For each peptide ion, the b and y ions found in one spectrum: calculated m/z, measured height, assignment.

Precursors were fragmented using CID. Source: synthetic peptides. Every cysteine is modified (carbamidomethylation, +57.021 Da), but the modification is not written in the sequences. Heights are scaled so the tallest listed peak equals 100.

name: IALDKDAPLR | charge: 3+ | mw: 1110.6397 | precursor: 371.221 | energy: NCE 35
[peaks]
175.119, Intensität 2 = y1; 185.128, Intensität 10 = b2
193.132, Intensität 3 = y3++; 288.203, Intensität 2 = y2
328.684, Intensität 2 = b6++; 350.211, Intensität 6 = y6++
385.256, Intensität 7 = y3; 407.725, Intensität 5 = y7++
456.293, Intensität 3 = y4; 464.267, Intensität 100 = y8++
499.785, Intensität 23 = y9++; 571.320, Intensität 2 = y5
//

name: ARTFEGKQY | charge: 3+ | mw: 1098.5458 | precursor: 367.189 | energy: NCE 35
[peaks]
165.100, Intensität 4 = b3++; 182.081, Intensität 12 = y1
228.146, Intensität 8 = b2; 238.634, Intensität 6 = b4++
248.132, Intensität 12 = y4++; 303.156, Intensität 100 = b5++
310.140, Intensität 2 = y2; 312.653, Intensität 10 = y5++
329.193, Intensität 6 = b3; 331.666, Intensität 5 = b6++
386.187, Intensität 1 = y6++; 395.714, Intensität 1 = b7++
436.711, Intensität 2 = y7++; 438.235, Intensität 4 = y3
459.743, Intensität 38 = b8++; 476.262, Intensität 37 = b4
495.256, Intensität 86 = y4; 514.762, Intensität 1 = y8++
605.304, Intensität 7 = b5; 624.299, Intensität 12 = y5
790.421, Intensität 10 = b7
//

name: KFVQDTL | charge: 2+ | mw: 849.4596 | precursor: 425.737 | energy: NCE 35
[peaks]
132.102, Intensität 20 = y1; 233.150, Intensität 18 = y2
276.171, Intensität 11 = b2; 348.177, Intensität 27 = y3
360.190, Intensität 51 = b6++; 375.239, Intensität 53 = b3
476.235, Intensität 47 = y4; 503.298, Intensität 44 = b4
575.304, Intensität 13 = y5; 618.325, Intensität 33 = b5
719.372, Intensität 100 = b6; 722.372, Intensität 2 = y6
//

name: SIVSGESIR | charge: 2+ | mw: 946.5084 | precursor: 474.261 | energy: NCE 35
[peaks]
175.119, Intensität 2 = y1; 201.123, Intensität 37 = b2
288.203, Intensität 3 = y2; 300.192, Intensität 19 = b3
374.203, Intensität 30 = y7++; 375.235, Intensität 5 = y3
387.224, Intensität 11 = b4; 430.745, Intensität 1 = y8++
444.245, Intensität 2 = b5; 504.278, Intensität 5 = y4
561.299, Intensität 23 = y5; 573.288, Intensität 2 = b6
648.331, Intensität 54 = y6; 660.320, Intensität 1 = b7
747.400, Intensität 100 = y7; 773.404, Intensität 1 = b8
//

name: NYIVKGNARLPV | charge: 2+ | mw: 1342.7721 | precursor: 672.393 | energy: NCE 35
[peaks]
215.139, Intensität 5 = y2; 278.114, Intensität 14 = b2
328.223, Intensität 5 = y3; 338.195, Intensität 1 = b6++
363.716, Intensität 3 = y7++; 391.198, Intensität 53 = b3
427.764, Intensität 5 = y8++; 477.298, Intensität 11 = y9++
484.324, Intensität 23 = y4; 490.266, Intensität 10 = b4
508.785, Intensität 6 = b9++; 533.840, Intensität 20 = y10++
555.361, Intensität 100 = y5; 565.327, Intensität 11 = b10++
613.854, Intensität 31 = b11++; 615.372, Intensität 11 = y11++
618.361, Intensität 7 = b5; 726.426, Intensität 73 = y7
789.425, Intensität 2 = b7; 854.521, Intensität 49 = y8
953.589, Intensität 47 = y9; 1016.564, Intensität 5 = b9
1066.673, Intensität 8 = y10; 1129.648, Intensität 14 = b10
//

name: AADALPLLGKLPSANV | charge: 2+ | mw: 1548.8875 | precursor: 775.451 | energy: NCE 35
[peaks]
258.108, Intensität 3 = b3; 329.146, Intensität 4 = b4
442.230, Intensität 30 = b5; 487.251, Intensität 39 = y5
554.840, Intensität 10 = y11++; 580.856, Intensität 2 = b12++
600.335, Intensität 9 = y6; 611.382, Intensität 4 = y12++
624.372, Intensität 2 = b13++; 652.366, Intensität 7 = b7
659.890, Intensität 3 = b14++; 716.912, Intensität 18 = b15++
728.430, Intensität 10 = y7; 765.451, Intensität 20 = b8
785.452, Intensität 38 = y8; 822.472, Intensität 7 = b9
898.536, Intensität 9 = y9; 950.567, Intensität 8 = b10
1011.620, Intensität 2 = y10; 1063.651, Intensität 50 = b11
1108.672, Intensität 100 = y11; 1221.757, Intensität 2 = y12
1247.736, Intensität 1 = b13; 1318.773, Intensität 7 = b14
//

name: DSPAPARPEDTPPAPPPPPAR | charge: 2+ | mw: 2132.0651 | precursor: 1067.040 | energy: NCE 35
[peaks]
731.420, Intensität 5 = y7; 881.965, Intensität 3 = y17++
899.510, Intensität 1 = y9; 917.484, Intensität 3 = y18++
921.442, Intensität 17 = b9; 966.010, Intensität 3 = y19++
979.984, Intensität 1 = b20++; 996.562, Intensität 8 = y10
1009.526, Intensität 100 = y20++; 1036.469, Intensität 33 = b10
1097.610, Intensität 39 = y11; 1137.517, Intensität 2 = b11
1212.637, Intensität 4 = y12; 1402.660, Intensität 4 = b14
1438.733, Intensität 4 = y14
//

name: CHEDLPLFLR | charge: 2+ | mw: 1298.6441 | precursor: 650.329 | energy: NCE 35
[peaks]
288.203, Intensität 9 = y2; 298.097, Intensität 43 = b2
323.208, Intensität 2 = y5++; 328.129, Intensität 8 = b5++
379.750, Intensität 4 = y6++; 427.139, Intensität 25 = b3
433.197, Intensität 4 = b7++; 435.271, Intensität 9 = y3
437.263, Intensität 6 = y7++; 501.785, Intensität 4 = y8++
506.731, Intensität 17 = b8++; 542.166, Intensität 36 = b4
548.355, Intensität 11 = y4; 563.273, Intensität 15 = b9++
570.314, Intensität 43 = y9++; 645.408, Intensität 81 = y5
655.250, Intensität 11 = b5; 752.303, Intensität 4 = b6
758.492, Intensität 58 = y6; 865.387, Intensität 9 = b7
873.519, Intensität 87 = y7; 1002.562, Intensität 100 = y8
1012.456, Intensität 8 = b8; 1125.540, Intensität 15 = b9
//

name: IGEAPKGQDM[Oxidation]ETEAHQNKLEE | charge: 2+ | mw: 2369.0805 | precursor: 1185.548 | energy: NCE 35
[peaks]
518.282, Intensität 6 = y4; 596.340, Intensität 11 = b6
632.325, Intensität 17 = y5; 781.420, Intensität 17 = b8
805.859, Intensität 11 = b15++; 869.889, Intensität 6 = b16++
887.881, Intensität 6 = y15++; 896.447, Intensität 78 = b9
897.442, Intensität 50 = y7; 926.910, Intensität 22 = b17++
968.480, Intensität 94 = y8; 990.958, Intensität 44 = b18++
1000.455, Intensität 83 = y17++; 1035.974, Intensität 72 = y18++
1043.483, Intensität 6 = b10; 1047.500, Intensität 22 = b19++
1097.522, Intensität 17 = y9; 1100.495, Intensität 17 = y19++
1112.021, Intensität 100 = b20++; 1129.005, Intensität 11 = y20++
1172.525, Intensität 6 = b11; 1198.570, Intensität 17 = y10
1273.573, Intensität 6 = b12; 1327.612, Intensität 11 = y11
1402.615, Intensität 22 = b13; 1473.653, Intensität 17 = b14
1474.648, Intensität 72 = y12; 1589.675, Intensität 11 = y13
1610.712, Intensität 22 = b15; 1738.770, Intensität 11 = b16
1774.755, Intensität 33 = y15
//